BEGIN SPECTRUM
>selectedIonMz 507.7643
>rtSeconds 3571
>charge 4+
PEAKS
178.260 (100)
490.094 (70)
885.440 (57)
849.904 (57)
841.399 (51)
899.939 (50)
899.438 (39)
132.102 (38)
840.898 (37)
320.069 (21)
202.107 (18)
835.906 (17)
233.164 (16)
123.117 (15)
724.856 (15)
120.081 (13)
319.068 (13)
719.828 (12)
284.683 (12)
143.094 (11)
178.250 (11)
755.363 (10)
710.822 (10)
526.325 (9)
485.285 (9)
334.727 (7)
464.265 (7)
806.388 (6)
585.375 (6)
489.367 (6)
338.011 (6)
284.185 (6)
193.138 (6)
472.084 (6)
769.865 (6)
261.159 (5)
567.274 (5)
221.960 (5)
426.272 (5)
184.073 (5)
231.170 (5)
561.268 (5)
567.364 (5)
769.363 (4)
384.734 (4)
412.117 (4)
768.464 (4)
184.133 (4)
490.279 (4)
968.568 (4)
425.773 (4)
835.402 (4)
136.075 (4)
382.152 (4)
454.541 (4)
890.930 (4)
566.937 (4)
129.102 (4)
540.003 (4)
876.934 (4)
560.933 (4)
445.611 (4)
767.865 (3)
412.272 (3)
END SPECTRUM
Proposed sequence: FLYEYARRHPDYSVVL, probability 0.90
Mods: none; Elemental formula: C96H138N24O25; Calculated monoisotopic mass: 2027.0265 Da; Backbone bonds with an ion: 6 of 15; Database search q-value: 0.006; Residues the ladder does not order: F1-L2, Y3-D11
Identified fragments:
120.081	F immonium
132.102	y1+
136.075	Y immonium
231.170	y2+
233.164	a2+
261.159	b2+
566.937	b13+++
567.274	b13+++ 13C
724.856	b11++
806.388	b12++
840.898	b13-H2O++
841.399	b13-H2O++ 13C
849.904	b13++
890.930	b14-NH3++
899.438	b14++
899.939	b14++ 13C

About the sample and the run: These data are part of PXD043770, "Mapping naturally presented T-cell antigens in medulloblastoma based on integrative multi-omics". Organism(s): Homo sapiens. Sample conditions: material: brain tumor tissue; clinical group: medulloblastoma; extract: HLA class II immunoprecipitation (Tü39 and L243). Protease: none. The peptide ions were fragmented by HCD; the mass spectrometer was Orbitrap Fusion Lumos.